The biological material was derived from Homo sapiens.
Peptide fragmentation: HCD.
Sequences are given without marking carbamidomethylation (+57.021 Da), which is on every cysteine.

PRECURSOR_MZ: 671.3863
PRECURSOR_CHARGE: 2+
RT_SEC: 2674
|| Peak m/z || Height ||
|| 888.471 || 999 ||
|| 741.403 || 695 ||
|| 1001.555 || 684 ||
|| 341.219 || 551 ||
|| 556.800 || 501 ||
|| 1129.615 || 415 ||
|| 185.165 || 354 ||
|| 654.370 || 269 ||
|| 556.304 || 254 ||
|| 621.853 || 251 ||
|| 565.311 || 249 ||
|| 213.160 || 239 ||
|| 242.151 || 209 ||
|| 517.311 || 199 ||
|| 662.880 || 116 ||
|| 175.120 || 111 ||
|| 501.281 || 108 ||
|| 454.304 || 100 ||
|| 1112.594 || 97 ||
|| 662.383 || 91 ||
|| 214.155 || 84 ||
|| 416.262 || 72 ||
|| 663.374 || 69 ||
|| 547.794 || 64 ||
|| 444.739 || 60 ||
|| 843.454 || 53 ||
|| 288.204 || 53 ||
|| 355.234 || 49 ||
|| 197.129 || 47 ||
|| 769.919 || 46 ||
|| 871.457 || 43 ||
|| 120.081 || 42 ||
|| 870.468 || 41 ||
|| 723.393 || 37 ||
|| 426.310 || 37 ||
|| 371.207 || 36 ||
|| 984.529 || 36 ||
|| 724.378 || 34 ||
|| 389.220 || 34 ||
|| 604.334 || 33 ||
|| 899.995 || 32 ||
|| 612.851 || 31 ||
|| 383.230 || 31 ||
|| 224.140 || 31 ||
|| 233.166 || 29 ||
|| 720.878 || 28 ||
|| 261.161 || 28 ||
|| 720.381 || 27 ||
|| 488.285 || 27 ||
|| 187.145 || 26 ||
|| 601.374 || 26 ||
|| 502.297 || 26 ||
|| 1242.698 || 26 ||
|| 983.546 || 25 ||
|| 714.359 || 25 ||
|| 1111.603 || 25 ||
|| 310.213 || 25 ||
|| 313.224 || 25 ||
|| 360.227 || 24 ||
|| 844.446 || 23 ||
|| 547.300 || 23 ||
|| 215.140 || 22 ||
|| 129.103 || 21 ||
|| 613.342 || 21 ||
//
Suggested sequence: VLQLFSHTQLR
Conf.: confident, 99%
Alternative assignments: nothing close
PTMs: none; Chemical formula: C61H100N18O16; Calculated mass: 1340.7565 Da; Mass error: +1.2 ppm; Order not fixed by the main ion series: none
Peak labels: [(175.12, "y1"), (288.20, "y2"), (416.26, "y3"), (517.31, "y4"), (654.37, "y5"), (741.40, "y6"), (371.21, "y6^2+"), (888.47, "y7"), (444.74, "y7^2+"), (1001.56, "y8"), (501.28, "y8^2+"), (1129.62, "y9"), (565.31, "y9^2+"), (1242.70, "y10"), (621.85, "y10^2+"), (213.16, "b2"), (341.22, "b3"), (454.30, "b4"), (601.37, "b5"), (723.39, "y6-H2O"), (724.38, "y6-NH3"), (870.47, "y7-H2O"), (983.55, "y8-H2O"), (984.53, "y8-NH3"), (1111.60, "y9-H2O"), (1112.59, "y9-NH3"), (556.30, "y9-H2O^2+"), (556.80, "y9-NH3^2+"), (612.85, "y10-H2O^2+"), (613.34, "y10-NH3^2+"), (185.17, "a2"), (313.22, "a3"), (426.31, "a4"), (662.38, "prec-H2O^2+"), (662.88, "prec-NH3^2+"), (214.16, "internal LQ-CO"), (233.17, "internal LF-CO"), (242.15, "internal LQ"), (261.16, "internal LF"), (355.23, "internal LQL"), (389.22, "internal QLF"), (120.08, "immonium F")]